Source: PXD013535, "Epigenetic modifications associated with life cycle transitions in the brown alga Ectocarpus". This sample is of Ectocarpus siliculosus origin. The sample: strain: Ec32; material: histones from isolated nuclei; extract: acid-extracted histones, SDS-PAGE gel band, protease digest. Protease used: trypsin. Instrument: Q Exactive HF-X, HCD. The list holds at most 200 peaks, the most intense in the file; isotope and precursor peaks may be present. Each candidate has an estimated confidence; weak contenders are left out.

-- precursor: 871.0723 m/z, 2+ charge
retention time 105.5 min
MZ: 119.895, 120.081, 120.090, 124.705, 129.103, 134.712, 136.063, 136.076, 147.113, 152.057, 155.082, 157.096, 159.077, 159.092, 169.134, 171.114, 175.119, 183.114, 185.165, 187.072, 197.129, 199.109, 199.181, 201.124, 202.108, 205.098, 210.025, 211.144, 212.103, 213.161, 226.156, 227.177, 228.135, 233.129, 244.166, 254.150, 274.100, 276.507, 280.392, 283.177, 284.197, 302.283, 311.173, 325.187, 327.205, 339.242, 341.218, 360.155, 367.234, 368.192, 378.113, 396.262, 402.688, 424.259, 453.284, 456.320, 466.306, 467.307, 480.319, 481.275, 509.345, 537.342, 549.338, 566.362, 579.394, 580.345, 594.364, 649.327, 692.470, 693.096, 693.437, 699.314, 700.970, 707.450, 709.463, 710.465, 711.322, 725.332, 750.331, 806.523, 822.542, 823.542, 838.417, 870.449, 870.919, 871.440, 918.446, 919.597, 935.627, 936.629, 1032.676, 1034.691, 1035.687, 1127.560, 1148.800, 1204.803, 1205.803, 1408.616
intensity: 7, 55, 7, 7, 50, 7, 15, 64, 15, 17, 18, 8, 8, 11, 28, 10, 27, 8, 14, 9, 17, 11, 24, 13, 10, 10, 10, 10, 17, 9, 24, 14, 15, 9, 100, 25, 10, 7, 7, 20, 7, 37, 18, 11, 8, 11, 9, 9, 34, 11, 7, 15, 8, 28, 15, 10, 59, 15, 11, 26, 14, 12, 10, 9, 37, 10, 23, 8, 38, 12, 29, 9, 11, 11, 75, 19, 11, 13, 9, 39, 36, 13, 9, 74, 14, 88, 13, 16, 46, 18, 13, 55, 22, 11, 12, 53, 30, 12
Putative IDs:
  LLGGPVGLVLLPGVLVPK: 99%
Formula: C85H149N19O19
Error: +1.3 ppm
Share of listed intensity explained: 47%
Observed mass: 1740.130 Da
Order not fixed by the main ion series: P5-V6, P12-V14, L15-V16
Assigned peaks: y1-H2O+ = 129.103; y1+ = 147.113; a2+ = 199.181; internal GGP = 212.103; y2-H2O+ = 226.156; b2+ = 227.177; internal LGG = 228.135; y2+ = 244.166; internal GPV = 254.150; b3+ = 284.197; internal GGPV = 311.173; internal LGGP = 325.187; b4+ = 341.218; internal PVGL = 367.234; y4+ = 456.320; internal PVGLV = 466.306; internal PVGLV isotope = 467.307; y10-NH3++ = 509.345; b6+ = 537.342; b7+ = 594.364; y14++ = 700.970; b8+ = 707.450; y7+ = 709.463; y7+ isotope = 710.465; b9+ = 806.523; y8+ = 822.542; y8+ isotope = 823.542; b10+ = 919.597; y9+ = 935.627; y9+ isotope = 936.629; b11+ = 1032.676; y10+ = 1034.691; y10+ isotope = 1035.687; y12+ = 1204.803; y12+ isotope = 1205.803